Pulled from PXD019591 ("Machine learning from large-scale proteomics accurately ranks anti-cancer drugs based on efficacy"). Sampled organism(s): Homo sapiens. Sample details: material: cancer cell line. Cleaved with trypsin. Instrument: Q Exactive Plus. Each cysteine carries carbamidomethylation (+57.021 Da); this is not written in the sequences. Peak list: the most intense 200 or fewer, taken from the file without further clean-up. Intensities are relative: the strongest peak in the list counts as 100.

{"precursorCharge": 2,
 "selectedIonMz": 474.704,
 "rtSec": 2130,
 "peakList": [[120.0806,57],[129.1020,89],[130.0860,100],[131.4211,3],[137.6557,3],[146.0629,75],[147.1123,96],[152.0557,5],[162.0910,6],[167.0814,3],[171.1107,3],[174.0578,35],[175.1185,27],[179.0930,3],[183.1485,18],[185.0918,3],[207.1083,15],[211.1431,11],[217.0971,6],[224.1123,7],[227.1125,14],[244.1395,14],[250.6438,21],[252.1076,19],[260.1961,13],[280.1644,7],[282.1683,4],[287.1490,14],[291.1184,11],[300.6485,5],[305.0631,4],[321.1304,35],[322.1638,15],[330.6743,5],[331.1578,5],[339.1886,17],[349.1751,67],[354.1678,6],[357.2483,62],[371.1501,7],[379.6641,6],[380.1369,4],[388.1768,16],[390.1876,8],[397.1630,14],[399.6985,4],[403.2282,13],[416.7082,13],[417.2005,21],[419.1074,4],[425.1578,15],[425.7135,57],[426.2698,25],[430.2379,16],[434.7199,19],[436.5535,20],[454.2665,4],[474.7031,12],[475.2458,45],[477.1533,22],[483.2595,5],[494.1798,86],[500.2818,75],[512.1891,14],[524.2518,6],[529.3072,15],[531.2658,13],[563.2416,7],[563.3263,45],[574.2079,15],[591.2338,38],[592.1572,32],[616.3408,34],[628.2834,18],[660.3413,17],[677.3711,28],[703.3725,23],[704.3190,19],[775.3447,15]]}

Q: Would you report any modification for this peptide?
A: Yes, the peptide is modified: acetylation on the N-terminus and phosphorylation on S4.

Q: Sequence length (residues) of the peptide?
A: 7 residues.

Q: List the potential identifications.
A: [Acetyl]-MNHS[Phospho]PLK
Probability correct: 0.99

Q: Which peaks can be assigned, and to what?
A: y1-H2O at 129.10 | y1-NH3 at 130.09 | a1 at 146.06 | y1 at 147.11 | b1 at 174.06 | PL-CO internal at 183.15 | PL internal at 211.14 | NH-CO internal at 224.11 | NH internal at 252.11 | y2 at 260.20 | y5-H3PO4(2+) at 282.17 | HS[Phospho] internal at 305.06 | y5(2+) at 331.16 | y6-H3PO4(2+) at 339.19 | y3 at 357.25 | y6-NH3(2+) at 379.66 | y6(2+) at 388.18 | a3 at 397.16 | NHS[Phospho] internal at 419.11 | b3 at 425.16 | p-H3PO4(2+) at 425.71 | y4-H3PO4 at 426.27 | p(2+) at 474.70 | b4-H3PO4 at 494.18 | y4 at 524.25 | y5-H3PO4 at 563.33 | b5-H3PO4 at 591.23 | b4 at 592.16 | y6-H3PO4 at 677.37 | b6-H3PO4 at 704.32 | y6 at 775.34

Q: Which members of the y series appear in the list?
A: y1, y2, y3, y4, y5 and y6.